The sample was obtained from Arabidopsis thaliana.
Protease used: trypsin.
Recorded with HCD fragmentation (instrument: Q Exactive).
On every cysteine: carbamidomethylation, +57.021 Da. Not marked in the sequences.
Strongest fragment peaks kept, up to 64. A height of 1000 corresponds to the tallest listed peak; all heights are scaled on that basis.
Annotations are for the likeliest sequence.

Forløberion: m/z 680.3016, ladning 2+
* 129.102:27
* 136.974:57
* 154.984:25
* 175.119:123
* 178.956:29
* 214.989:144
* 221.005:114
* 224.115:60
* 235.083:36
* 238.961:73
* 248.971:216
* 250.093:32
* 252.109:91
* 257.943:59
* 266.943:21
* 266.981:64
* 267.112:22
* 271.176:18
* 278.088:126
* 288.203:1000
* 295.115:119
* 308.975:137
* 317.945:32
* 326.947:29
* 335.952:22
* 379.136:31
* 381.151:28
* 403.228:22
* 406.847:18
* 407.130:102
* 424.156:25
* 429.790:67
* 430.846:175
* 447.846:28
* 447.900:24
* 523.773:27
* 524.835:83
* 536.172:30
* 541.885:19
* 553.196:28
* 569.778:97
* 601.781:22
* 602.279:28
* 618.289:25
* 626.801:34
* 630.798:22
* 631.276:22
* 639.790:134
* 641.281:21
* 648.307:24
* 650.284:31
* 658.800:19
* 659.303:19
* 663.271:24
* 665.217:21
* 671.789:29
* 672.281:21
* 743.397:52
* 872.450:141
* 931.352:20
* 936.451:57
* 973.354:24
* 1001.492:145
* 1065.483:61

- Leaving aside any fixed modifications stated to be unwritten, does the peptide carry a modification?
  Yes, it has carbamylation on the N-terminus and oxidation on M6.

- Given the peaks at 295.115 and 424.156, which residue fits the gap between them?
  The match is glutamate (E): gap 129.041, residue mass 129.043.

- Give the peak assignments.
  y1 at 175.119; y2 at 288.203; y3 at 403.228; y7 at 936.451; y8 at 1065.483; y9++ at 601.781; b2 at 295.115; b3 at 424.156; b4 at 553.196; y2-NH3 at 271.176; y7-CH4SO at 872.450; y8-CH4SO at 1001.492; y9-CH4SO++ at 569.778; b2-NH3 at 278.088; b3-NH3 at 407.130; b4-NH3 at 536.172; b5-NH3 at 665.217; prec-NH3++ at 671.789; y9++ iso1 at 602.279

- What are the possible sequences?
  [Carbamyl]-NHEEEM[Oxidation]KDLR (strong)

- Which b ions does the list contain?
  b2, b3 and b4.

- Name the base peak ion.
  m/z 288.203, ion y2, the last 2 residues (LR), charge 1+.